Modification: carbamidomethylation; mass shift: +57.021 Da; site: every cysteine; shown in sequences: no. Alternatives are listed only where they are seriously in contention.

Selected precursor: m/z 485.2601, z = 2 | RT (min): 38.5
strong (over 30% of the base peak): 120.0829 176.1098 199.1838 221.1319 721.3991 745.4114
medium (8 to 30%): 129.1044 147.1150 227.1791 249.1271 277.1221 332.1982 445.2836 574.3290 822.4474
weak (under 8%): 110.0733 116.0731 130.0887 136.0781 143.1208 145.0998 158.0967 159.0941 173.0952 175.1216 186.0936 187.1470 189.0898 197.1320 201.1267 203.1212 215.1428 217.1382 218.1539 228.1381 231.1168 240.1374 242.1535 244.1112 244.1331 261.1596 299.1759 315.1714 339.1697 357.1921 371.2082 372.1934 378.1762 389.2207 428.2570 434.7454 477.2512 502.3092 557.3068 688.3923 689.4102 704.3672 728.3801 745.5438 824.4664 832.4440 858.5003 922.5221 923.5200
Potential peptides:
  FTFELNAK	99%
Modifications: none
Elemental formula: C46H68N10O13
Theoretical neutral mass: 968.4967 Da
Precursor error: +9.2 ppm
Protein match: C2 domain-containing protein 2 (C2CD2, Q9Y426)
Taxon: Homo sapiens
Precursor neutral mass: 968.506 Da
Order not fixed by the main ion series: none
Fragment assignments: 147.1150 = y1 +K | 218.1539 = y2 +A | 332.1982 = y3 +N | 445.2836 = y4 +L | 574.3290 = y5 +E | 721.3991 = y6 +F | 822.4474 = y7 +T | 249.1271 = b2 +FT | 129.1044 = y1-H2O | 130.0887 = y1-NH3 | 201.1267 = y2-NH3 | 315.1714 = y3-NH3 | 428.2570 = y4-NH3 | 557.3068 = y5-NH3 | 704.3672 = y6-NH3 | 231.1168 = b2-H2O | 221.1319 = a2 | 228.1381 = internal LN | 277.1221 = internal FE | 299.1759 = internal LNA | 120.0829 = F immonium

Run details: Taxonomy: Homo sapiens. The peptide ions were fragmented by HCD.